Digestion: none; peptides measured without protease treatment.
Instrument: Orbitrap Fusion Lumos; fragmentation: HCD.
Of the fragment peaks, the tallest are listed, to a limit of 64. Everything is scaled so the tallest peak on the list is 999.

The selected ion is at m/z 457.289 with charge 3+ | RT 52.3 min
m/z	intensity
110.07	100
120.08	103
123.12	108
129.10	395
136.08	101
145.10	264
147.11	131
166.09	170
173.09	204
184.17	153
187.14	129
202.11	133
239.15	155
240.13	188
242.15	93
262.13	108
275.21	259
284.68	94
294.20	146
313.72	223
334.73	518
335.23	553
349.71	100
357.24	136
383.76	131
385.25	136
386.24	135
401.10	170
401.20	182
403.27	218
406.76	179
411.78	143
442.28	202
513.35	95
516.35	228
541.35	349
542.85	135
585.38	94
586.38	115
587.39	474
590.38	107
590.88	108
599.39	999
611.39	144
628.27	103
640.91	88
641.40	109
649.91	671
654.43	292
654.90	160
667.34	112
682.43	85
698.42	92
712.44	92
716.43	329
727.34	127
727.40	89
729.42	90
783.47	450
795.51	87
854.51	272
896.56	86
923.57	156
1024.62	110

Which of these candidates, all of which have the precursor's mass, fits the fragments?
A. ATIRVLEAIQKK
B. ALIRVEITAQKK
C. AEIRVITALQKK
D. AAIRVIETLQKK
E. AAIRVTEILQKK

ATIRVLEAIQKK (A). Compare the matched b and y ions: 16 for A, 7 for B, 10 for C, 6 for D and 6 for E.

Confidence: very strong, 99%
What each peak is: y1-18 = 129.10 | a2 = 145.10 | y1 = 147.11 | b2 = 173.09 | IQ internal = 242.15 | y2 = 275.21 | y5^2 = 294.20 | y6-18^2 = 349.71 | y3-18 = 385.25 | y3-17 = 386.24 | y3 = 403.27 | b4 = 442.28 | a5 = 513.35 | y4 = 516.35 | b5 = 541.35 | y9^2 = 542.85 | y5 = 587.39 | y10-18^2 = 590.38 | y10-17^2 = 590.88 | y10^2 = 599.39 | y11-18^2 = 640.91 | y11-17^2 = 641.40 | y11^2 = 649.91 | b6 = 654.43 | y6-18 = 698.42 | y6 = 716.43 | b7 = 783.47 | b8 = 854.51